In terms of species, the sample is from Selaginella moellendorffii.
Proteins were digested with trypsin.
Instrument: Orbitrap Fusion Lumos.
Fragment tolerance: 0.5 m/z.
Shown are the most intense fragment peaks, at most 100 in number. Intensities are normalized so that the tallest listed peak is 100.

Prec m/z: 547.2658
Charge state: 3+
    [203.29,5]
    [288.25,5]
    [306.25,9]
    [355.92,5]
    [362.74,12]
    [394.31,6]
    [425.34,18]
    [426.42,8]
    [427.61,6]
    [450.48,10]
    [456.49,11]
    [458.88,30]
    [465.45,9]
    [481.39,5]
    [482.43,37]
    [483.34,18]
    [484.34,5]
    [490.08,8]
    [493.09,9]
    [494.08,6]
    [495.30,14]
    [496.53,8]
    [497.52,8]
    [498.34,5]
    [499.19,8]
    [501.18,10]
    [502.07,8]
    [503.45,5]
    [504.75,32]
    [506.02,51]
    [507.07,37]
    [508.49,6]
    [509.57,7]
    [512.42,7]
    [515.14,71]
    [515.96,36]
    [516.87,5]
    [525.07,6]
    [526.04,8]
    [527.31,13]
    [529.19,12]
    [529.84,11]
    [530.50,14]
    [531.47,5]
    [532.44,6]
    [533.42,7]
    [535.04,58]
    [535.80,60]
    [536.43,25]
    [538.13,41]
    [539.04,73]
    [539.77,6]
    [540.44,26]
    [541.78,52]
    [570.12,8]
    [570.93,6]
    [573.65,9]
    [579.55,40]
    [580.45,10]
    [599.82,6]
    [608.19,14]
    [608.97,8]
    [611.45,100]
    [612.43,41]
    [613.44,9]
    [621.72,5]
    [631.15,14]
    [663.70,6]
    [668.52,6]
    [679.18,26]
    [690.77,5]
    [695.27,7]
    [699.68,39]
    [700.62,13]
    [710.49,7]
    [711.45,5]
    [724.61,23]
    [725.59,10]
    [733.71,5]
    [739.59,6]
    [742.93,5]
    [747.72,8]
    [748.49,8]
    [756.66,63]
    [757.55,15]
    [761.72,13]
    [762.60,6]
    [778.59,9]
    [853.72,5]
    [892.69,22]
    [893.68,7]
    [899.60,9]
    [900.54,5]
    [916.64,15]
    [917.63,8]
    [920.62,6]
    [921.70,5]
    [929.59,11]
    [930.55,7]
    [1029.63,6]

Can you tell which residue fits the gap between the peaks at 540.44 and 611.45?
A gap of 71.01 fits alanine (A), residue mass 71.04.

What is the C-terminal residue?
That is arginine (R).

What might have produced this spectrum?
1. KNHDEYEIADHLR - confident

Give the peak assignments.
y5 (611.45) | b8(2+) (515.14) | y12(2+) (756.66) | y5 M+1 (612.43) | y11(2+) (699.68) | y12(3+) (504.75) | b7(2+) (458.88) | y4 (540.44) | y6 (724.61) | y3 (425.34) | b7 (916.64) | b4 (495.30) | y10(2+) (631.15) | y6(2+) (362.74) | y6 M+1 (725.59) | y5(2+) or b7(3+) (306.25) | y9(2+) (573.65) | b7 M+1 (917.63) | b8 (1029.63) | b6(2+) (394.31) | y7 (853.72) | y2 (288.25)

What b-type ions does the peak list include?
b4, b6, b7 and b8.